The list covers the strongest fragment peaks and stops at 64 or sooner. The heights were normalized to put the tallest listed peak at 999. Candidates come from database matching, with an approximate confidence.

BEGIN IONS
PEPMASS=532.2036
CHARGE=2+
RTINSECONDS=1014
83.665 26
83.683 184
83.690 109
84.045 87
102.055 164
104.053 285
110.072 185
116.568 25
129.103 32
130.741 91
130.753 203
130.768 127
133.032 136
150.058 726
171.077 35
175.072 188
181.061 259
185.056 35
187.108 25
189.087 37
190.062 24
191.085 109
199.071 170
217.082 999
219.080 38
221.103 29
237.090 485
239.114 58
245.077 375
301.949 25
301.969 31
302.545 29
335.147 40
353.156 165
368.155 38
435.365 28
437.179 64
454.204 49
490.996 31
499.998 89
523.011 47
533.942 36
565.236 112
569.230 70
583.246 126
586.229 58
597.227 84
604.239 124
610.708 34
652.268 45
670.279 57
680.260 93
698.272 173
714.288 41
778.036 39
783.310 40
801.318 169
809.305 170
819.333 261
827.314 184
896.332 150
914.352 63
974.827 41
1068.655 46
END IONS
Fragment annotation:
ion	m/z
y1	150.058
y2	237.090
y5	604.239
y7	819.333
b2	245.077
b5	597.227
b6	698.272
b7	827.314
b8	914.352
y2-H2O	219.080
y5-H2O	586.229
y6-H2O	714.288
y7-H2O	801.318
b6-H2O	680.260
b7-H2O	809.305
b8-H2O	896.332
a2	217.082
a5	569.230
a6	670.279
int HT-H2O	221.103
int HT	239.114
int SQH-H2O	335.147
int SQH	353.156
int HTE	368.155
int SQHT	454.204
E-H2O immonium	84.045
E immonium	102.055
M immonium	104.053
H immonium	110.072
Possible peptides:
* DESQHTESM - 99%
Molecular formula: C40H62N12O20S
Intensity explained: 67%
Bond coverage: 6 of 8
Source protein: mRNA export factor GLE1 (GLE1, Q53GS7)
Protein positions: 110-118
Protein's organism: Homo sapiens
Observed mass: 1062.393 Da
Order not fixed by the main ion series: D1-E2, S3-Q4

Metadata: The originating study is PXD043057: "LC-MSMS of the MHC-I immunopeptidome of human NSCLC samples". Species of origin: Homo sapiens. Sample details: material: lung tumor tissue; clinical group: non-small cell lung carcinoma; extract: MHC class I immunoprecipitation (W6/32), eluted peptides. No digest: the peptides were measured without adding a protease. Recorded on orbitrap.